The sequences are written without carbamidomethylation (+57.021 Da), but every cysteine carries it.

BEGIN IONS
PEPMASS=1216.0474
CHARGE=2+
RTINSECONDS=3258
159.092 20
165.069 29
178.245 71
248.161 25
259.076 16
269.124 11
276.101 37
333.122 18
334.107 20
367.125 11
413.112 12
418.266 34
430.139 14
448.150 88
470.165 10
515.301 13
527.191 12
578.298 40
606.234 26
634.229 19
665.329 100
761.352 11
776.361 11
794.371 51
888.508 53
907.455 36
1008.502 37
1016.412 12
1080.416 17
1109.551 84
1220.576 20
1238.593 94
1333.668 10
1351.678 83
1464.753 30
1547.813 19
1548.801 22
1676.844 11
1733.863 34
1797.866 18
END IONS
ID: M(ox)QGDWGEM(ox)ILETTLESCGLTK, 0.99
Mods: oxidation on M1 and oxidation on M8
Calculated monoisotopic mass: 2430.0753 Da
Precursor mass error: +2.0 ppm
Backbone bonds with an ion: 15 of 20
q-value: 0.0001
Measured neutral mass: 2430.080 Da
Annotation: 665.329 y6, 1238.593 y11, 448.150 b4, 1109.551 y10, 1351.678 y12, 794.371 y7, 578.298 y5, 276.101 b2, 1008.502 y9, 907.455 y8, 1733.863 y16-CH4SO, 418.266 y4, 1464.753 y13, 606.234 a5, 248.161 y2, 334.107 int. GEM(ox), 159.092 imm W, 1220.576 y11-H2O, 634.229 b5, 333.122 b3, 1797.866 y16, 1080.416 b9, 259.076 b2-NH3, 430.139 b4-H2O, 1016.412 b9-CH4SO, 776.361 y7-H2O, 269.124 b3-CH4SO, 1676.844 y15-CH4SO, 1333.668 y12-H2O

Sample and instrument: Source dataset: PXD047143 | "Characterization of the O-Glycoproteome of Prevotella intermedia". The origin of the sample is Prevotella intermedia ATCC 25611 = DSM 20706. Sample conditions: strain: ATCC 25611. Enzymatic digestion was performed using trypsin. What were the spectra measured on? Orbitrap Fusion Lumos.